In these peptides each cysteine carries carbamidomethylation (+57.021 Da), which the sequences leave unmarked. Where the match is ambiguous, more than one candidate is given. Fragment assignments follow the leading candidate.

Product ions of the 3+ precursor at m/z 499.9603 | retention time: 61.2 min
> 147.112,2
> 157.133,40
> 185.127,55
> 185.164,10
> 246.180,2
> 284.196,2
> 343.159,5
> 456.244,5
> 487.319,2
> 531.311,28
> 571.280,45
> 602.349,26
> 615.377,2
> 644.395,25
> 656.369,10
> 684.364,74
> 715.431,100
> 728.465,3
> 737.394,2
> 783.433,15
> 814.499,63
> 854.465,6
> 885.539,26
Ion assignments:
y1 +K	147.112
y2 +V	246.180
y5 +ADV	531.311
y6 +L	644.395
y7 +A	715.431
y8 +V	814.499
b5	571.280
b6 +L	684.364
b7 +V	783.433
b8 +A	854.465
a6	656.369
int AL-CO	157.133
int AL	185.127
int LVA	284.196
Sequence: GRVEELVALADVVK
Probability: 0.99
Molecular formula: C66H116N18O21; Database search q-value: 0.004; Neutral mass: 1496.859 Da

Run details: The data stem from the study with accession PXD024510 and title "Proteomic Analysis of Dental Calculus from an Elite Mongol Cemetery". Experimental condition: organism: Homo sapiens; material: dental calculus (archaeological); extract: SP3 protein extraction, trypsin digest. Proteins were cut into peptides with trypsin. Mass spectrometer: Q Exactive.